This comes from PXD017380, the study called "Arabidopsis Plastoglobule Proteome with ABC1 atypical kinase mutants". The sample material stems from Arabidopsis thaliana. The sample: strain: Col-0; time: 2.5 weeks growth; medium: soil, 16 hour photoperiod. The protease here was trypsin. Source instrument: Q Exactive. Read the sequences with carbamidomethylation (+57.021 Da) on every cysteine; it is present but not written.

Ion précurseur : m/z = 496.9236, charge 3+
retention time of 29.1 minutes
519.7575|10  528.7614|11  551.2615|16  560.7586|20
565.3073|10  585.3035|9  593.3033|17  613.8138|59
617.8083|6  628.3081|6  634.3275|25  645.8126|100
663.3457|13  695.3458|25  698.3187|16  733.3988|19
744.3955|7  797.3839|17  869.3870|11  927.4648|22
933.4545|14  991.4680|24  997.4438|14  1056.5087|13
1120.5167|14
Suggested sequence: VVGLEGHVM[+15.9949]EQFK, 0.99
Mods: oxidation on M9
Molecular formula: C66H105N17O20S
Precursor error: +3.2 ppm
Cleavages seen: 6 of 12
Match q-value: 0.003
Precursor neutral mass: 1487.749 Da
Residues whose order the peaks leave open: G3-L4, G6-H7, M9-K13
Fragment annotation:
ion	m/z
y9-CH4SO++	528.7614
y9++	560.7586
y11-CH4SO++	613.8138
y11++	645.8126
y12-CH4SO++	663.3457
y12++	695.3458
y5+	698.3187
y6+	797.3839
y8-CH4SO+	927.4648
y8+	991.4680
y9-CH4SO+	1056.5087
y9+	1120.5167